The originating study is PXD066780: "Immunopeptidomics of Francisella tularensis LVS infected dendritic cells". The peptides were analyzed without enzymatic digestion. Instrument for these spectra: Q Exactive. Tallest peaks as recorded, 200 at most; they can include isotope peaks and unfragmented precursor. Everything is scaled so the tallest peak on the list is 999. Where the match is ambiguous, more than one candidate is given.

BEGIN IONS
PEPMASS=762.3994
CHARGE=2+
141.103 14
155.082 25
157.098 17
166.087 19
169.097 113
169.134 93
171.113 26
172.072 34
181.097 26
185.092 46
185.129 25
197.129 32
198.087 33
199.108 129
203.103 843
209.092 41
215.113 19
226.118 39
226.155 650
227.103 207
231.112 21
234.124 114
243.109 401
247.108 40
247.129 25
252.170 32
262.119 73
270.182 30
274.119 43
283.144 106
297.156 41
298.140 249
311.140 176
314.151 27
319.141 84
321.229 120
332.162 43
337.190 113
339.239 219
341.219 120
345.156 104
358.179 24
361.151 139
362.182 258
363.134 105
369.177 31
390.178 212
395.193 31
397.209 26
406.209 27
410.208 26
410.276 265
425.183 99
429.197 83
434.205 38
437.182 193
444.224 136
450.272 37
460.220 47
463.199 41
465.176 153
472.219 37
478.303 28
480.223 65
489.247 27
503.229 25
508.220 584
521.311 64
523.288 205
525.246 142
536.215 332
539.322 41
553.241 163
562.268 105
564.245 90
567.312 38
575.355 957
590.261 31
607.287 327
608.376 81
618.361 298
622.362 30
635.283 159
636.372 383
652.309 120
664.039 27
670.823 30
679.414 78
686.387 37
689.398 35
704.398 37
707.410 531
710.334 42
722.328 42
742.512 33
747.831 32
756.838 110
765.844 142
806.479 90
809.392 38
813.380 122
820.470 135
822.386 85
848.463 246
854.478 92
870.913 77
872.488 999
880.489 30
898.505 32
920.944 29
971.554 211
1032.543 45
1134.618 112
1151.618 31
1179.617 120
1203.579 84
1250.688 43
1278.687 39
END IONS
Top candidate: AGNFYVPAEPKLAF (prob. 99%)
Modifications: none
Theoretical neutral mass: 1522.7820 Da
Cleavages seen: 8 of 13
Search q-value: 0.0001
Protein match: Large ribosomal subunit protein uL30 (Rpl7, P14148)
Location: 100-113
Organism: Mus musculus
Measured neutral mass: 1522.784 Da
Order taken from the database: A1-N3, P7-A8, K11-A13
Peak annotations: y1+ (166.087); a3+ (215.113); b3+ (243.109); int(PAE) (298.140); int(GNF) (319.141); int(PKL) (339.239); a4+ (362.182); b4+ (390.178); int(PAEP) (395.193); int(VPAE) (397.209); int(FYV) (410.208); int(PKLA) (410.276); int(NFY) (425.183); y4+ (478.303); int(PAEPK) (523.288); a5+ (525.246); b5-NH3+ (536.215); b5+ (553.241); y5+ (575.355); b6-NH3+ (635.283); int(PAEPKL) (636.372); b6+ (652.309); y6-H2O+ (686.387); y6+ (704.398); y8-H2O+ (854.478); y8+ (872.488); y9+ (971.554); y10+ (1134.618)